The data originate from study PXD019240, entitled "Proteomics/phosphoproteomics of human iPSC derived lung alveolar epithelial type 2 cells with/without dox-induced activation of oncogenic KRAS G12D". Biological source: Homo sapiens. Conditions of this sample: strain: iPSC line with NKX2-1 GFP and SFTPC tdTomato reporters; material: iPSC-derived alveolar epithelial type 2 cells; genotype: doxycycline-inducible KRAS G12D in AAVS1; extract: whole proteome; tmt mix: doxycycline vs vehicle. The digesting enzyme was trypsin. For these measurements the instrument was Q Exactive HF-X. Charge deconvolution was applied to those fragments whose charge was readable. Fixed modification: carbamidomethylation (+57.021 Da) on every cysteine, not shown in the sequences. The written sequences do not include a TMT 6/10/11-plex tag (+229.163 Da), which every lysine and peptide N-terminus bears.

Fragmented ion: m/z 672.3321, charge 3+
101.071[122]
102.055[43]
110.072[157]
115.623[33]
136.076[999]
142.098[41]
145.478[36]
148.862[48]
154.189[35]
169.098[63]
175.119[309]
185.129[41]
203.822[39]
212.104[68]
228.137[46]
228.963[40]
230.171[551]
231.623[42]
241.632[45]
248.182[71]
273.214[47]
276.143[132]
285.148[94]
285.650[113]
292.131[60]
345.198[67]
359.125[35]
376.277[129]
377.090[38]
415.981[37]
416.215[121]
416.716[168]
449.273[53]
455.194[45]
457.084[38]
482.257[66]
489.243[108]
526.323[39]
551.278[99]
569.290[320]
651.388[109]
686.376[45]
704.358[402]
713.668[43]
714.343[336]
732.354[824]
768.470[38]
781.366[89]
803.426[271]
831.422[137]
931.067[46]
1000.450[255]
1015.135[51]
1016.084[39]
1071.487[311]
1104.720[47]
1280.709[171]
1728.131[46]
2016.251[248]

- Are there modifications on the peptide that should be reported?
  Negative.

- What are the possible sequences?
  DHSYVIAGYYQANER (confidence 99%)

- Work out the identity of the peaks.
  - imm. Y, 136.076
- b4, 732.354
- whole tag, 230.171
- a4, 704.358
- b4-H2O, 714.343
- b3, 569.290
- y9, 1071.487
- y1, 175.119
- a5, 803.426
- y8, 1000.450
- imm. H, 110.072
- b5, 831.422
- b3-H2O^2+, 276.143
- imm. Q, 101.071
- b5^2+, 416.215
- y4, 489.243
- b3-H2O, 551.278
- b3^2+, 285.148
- b1, 345.198
- b2, 482.257
- YQ internal, 292.131
- b2^2+, 241.632
- YYQ internal, 455.194
- imm. E, 102.055
- IA internal, 185.129

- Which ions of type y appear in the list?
  y1, y4, y8 and y9.

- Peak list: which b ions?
  b1, b2, b3, b4 and b5.

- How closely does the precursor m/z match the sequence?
  Calculation gives m/z 672.3322, hence an error of -0.1 ppm.

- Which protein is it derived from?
  ER membrane protein complex subunit 8 (EMC8, O43402), residues 84 to 98.